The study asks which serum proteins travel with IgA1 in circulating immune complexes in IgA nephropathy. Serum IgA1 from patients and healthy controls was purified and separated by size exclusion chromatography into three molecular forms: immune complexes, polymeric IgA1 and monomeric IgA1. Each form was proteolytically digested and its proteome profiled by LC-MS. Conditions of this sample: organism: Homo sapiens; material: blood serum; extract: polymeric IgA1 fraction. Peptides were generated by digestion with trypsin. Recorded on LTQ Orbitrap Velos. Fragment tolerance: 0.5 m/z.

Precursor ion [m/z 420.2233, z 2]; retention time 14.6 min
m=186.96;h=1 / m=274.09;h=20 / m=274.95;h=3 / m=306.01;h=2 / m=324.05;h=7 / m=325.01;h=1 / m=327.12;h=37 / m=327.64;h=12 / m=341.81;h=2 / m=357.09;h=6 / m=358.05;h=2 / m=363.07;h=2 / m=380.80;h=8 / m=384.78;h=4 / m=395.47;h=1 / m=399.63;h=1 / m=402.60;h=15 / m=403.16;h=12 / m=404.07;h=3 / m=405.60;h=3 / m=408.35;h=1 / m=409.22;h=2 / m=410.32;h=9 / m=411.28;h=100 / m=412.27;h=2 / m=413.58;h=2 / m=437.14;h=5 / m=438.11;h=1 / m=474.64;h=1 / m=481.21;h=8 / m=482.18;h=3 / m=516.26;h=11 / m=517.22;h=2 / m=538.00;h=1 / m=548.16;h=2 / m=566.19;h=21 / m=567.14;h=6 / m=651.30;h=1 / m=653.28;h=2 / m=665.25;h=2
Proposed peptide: ADHIEVR
Reliability: 99%
PTMs: none; Share of listed intensity explained: 72%; Bond coverage: 6 of 6; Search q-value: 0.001
Assigned peaks: parent-H2O++ 411.28, y5++ 327.12, b5 566.19, y2 274.09, y3 403.16, y4 516.26, b3 324.05, b5 isotope 567.14, b4 437.14, y6++ 384.78, y3 isotope 404.07, y4 isotope 517.22, b6 665.25, b5-H2O 548.16, y5 653.28, b4 isotope 438.11